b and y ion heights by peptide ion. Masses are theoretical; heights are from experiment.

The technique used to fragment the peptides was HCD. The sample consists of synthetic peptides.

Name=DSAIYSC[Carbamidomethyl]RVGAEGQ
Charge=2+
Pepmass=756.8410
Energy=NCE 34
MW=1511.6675
#mass/charge	rel. int. (%)	ion
147.076	21	y1
203.066	13	b2
204.098	22	y2
274.103	55	b3
333.140	4	y3
387.187	17	b4
404.178	3	y4
461.199	3	y5
560.267	3	y6
563.751	1	y10^2
637.283	1	b6
716.369	9	y7
876.399	18	y8
953.415	11	b8
963.431	67	y9
1052.483	3	b9
1126.495	100	y10
1180.542	4	b11
1239.579	10	y11
1309.584	4	b12
1310.616	3	y12
1366.606	1	b13
END

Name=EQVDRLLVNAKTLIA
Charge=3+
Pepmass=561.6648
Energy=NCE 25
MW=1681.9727
#mass/charge	rel. int. (%)	ion
203.139	9	y2
258.108	23	b2
371.198	6	b6^2
427.740	6	b7^2
606.395	7	y11^2
616.403	5	y6
663.909	47	y12^2
684.386	12	b12^2
713.443	100	y13^2
730.446	36	y7
740.928	18	b13^2
777.472	6	y14^2
797.470	13	b14^2
829.514	31	y8
854.473	14	b7
953.541	12	b8
1067.584	8	b9
END

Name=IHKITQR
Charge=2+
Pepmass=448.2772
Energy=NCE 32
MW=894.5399
#mass/charge	rel. int. (%)	ion
175.119	49	y1
251.150	45	b2
303.178	26	y2
391.735	77	y6^2
404.225	13	y3
517.309	37	y4
645.404	100	y5
782.463	8	y6
END

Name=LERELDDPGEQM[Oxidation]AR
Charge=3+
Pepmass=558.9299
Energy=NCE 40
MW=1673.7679
#mass/charge	rel. int. (%)	ion
175.119	47	y1
243.134	8	b2
246.156	17	y2
264.642	3	b4^2
393.191	12	y3
399.235	9	b3
402.687	30	y7^2
436.211	5	b7^2
513.249	4	b9^2
521.250	36	y4
528.278	19	b4
641.362	7	b5
650.293	21	y5
707.314	49	y6
756.389	43	b6
804.367	10	y7
871.416	100	b7
1025.490	8	b9
END

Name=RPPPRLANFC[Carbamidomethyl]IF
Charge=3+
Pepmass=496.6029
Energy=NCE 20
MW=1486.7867
#mass/charge	rel. int. (%)	ion
166.086	38	y1
279.170	6	y2
351.214	1	b3
394.748	1	b7^2
439.201	1	y3
451.770	5	b8^2
525.304	12	b9^2
605.319	62	b10^2
661.861	100	b11^2
END

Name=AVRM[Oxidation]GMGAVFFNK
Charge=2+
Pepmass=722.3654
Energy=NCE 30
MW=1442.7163
#mass/charge	rel. int. (%)	ion
147.113	100	y1
171.113	7	b2
261.156	85	y2
327.214	8	b3
395.689	18	b8^2
408.224	42	y3
445.223	17	b9^2
555.293	38	y4
790.370	35	b8
889.438	89	b9
1036.507	85	b10
1183.575	57	b11
1297.618	26	b12
END

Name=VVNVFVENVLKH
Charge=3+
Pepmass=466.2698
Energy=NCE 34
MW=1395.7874
#mass/charge	rel. int. (%)	ion
156.077	100	y1
199.144	51	b2
248.666	1	y4^2
284.172	33	y2
305.687	2	y5^2
313.187	39	b3
370.208	5	y6^2
397.256	21	y3
412.255	5	b4
419.743	10	y7^2
493.277	17	y8^2
496.324	6	y4
542.811	5	y9^2
559.324	2	b5
599.833	5	y10^2
610.367	11	y5
649.367	2	y11^2
658.392	1	b6
739.410	22	y6
838.478	20	y7
901.478	1	b8
985.547	28	y8
1084.615	2	y9
1198.658	1	y10
END

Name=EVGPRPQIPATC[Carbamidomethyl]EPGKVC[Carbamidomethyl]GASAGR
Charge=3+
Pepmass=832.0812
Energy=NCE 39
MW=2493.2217
#mass/charge	rel. int. (%)	ion
175.119	18	y1
232.140	4	y2
303.178	5	y3
390.210	11	y4
453.235	8	y9^2
461.247	7	y5
481.745	9	y10^2
518.268	34	y6
530.272	19	y11^2
539.294	10	b5
678.299	75	y7
764.405	27	b7
777.367	65	y8
877.489	52	b8
905.462	10	y9
962.484	27	y10
1045.579	15	b10
1059.536	100	y11
1146.627	11	b11
1188.579	8	y12
1348.610	9	y13
1435.700	9	b13
END

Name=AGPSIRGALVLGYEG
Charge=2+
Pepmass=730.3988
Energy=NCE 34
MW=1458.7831
#mass/charge	rel. int. (%)	ion
205.082	21	y2
368.145	10	y3
412.243	11	b9^2
461.777	8	b10^2
582.336	8	b6
710.394	10	b8
823.478	48	b9
922.547	92	b10
1035.631	42	b11
1092.652	100	b12
1147.647	5	y11
1234.679	5	y12
1255.716	14	b13
END

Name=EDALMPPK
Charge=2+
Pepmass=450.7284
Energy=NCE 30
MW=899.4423
#mass/charge	rel. int. (%)	ion
147.113	6	y1
244.166	24	y2
245.077	7	b2
316.114	5	b3
341.218	100	y3
429.198	1	b4
472.259	20	y4
585.343	5	y5
656.380	7	y6
771.407	2	y7
END

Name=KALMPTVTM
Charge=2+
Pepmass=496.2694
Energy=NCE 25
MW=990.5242
#mass/charge	rel. int. (%)	ion
150.058	50	y1
200.139	2	b2
251.106	86	y2
313.223	5	b3
321.686	2	b6^2
350.174	3	y3
371.220	2	b7^2
421.744	15	b8^2
444.264	30	b4
541.317	2	b5
548.275	25	y5
642.364	15	b6
679.315	4	y6
741.433	100	b7
842.480	50	b8
END

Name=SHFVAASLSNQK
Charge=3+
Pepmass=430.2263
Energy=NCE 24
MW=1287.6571
#mass/charge	rel. int. (%)	ion
147.113	2	y1
225.098	13	b2
236.121	1	b4^2
238.627	2	y4^2
271.640	2	b5^2
275.171	4	y2
295.169	8	y5^2
307.158	1	b6^2
338.685	4	y6^2
350.674	2	b7^2
372.167	15	b3
374.203	1	y7^2
389.214	11	y3
409.722	1	y8^2
450.732	1	b9^2
471.235	23	b4
476.246	100	y4
507.754	1	b10^2
542.272	35	b5
589.330	26	y5
613.309	22	b6
676.362	24	y6
700.341	17	b7
747.400	5	y7
813.425	1	b8
818.437	1	y8
900.457	1	b9
END

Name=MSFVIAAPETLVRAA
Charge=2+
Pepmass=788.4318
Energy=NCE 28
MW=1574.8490
#mass/charge	rel. int. (%)	ion
161.092	1	y2
219.080	4	b2
317.193	5	y3
366.148	28	b3
416.262	2	y4
428.748	3	y8^2
464.267	1	y9^2
465.217	28	b4
529.346	1	y5
578.301	9	b5
630.393	4	y6
649.338	9	b6
708.389	1	b13^2
720.375	7	b7
743.908	1	b14^2
759.436	1	y7
856.489	100	y8
927.526	51	y9
998.563	73	y10
1111.647	44	y11
1210.715	7	y12
END